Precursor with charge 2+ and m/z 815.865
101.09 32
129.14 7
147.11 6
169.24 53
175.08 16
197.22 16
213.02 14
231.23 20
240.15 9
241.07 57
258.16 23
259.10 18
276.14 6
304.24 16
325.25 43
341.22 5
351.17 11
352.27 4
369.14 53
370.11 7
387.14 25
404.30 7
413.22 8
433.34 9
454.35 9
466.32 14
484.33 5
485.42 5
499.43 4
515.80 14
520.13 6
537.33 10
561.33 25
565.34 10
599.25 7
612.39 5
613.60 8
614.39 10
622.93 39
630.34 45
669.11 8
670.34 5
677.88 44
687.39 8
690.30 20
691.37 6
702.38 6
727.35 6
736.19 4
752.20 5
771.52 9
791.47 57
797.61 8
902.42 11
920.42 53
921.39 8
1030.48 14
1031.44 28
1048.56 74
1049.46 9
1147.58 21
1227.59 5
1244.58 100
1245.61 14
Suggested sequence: EEQPVQETEQEER
Est. probability: 99%
PTMs: none
Theoretical neutral mass: 1629.7118 Da
Share of listed intensity explained: 65%
Backbone bonds with an ion: 11 of 12
Neutral mass: 1629.715 Da
Fragment annotation: y1 (175.08) | a2 (231.23) | b2-H2O (241.07) | b2 (259.10) | y2 (304.24) | b3-H2O (369.14) | b3 (387.14) | y3 (433.34) | b4-H2O (466.32) | b4 (484.33) | y8-H2O++ (515.80) | y4 (561.33) | b5-H2O or y9-H2O++ (565.34) | y10++ (622.93) | y11-H2O++ (677.88) | y5 (690.30) | y5 M+1 (691.37) | y6 (791.47) | y7-H2O (902.42) | y7 (920.42) | y7 M+1 (921.39) | y8-H2O (1030.48) | y8-NH3 (1031.44) | y8 (1048.56) | y8 M+1 (1049.46) | y9 (1147.58) | y10-NH3 (1227.59) | y10 (1244.58) | y10 M+1 (1245.61)

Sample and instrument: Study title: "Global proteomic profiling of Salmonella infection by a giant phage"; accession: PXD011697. Sample from Salmonella phage SPN3US. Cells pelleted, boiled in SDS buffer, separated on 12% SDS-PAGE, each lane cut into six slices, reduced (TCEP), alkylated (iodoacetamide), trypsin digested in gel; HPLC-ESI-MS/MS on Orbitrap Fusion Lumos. The digestion used trypsin. What were the spectra measured on? Orbitrap Fusion Lumos. Fragment m/z values are accurate only to about 0.5.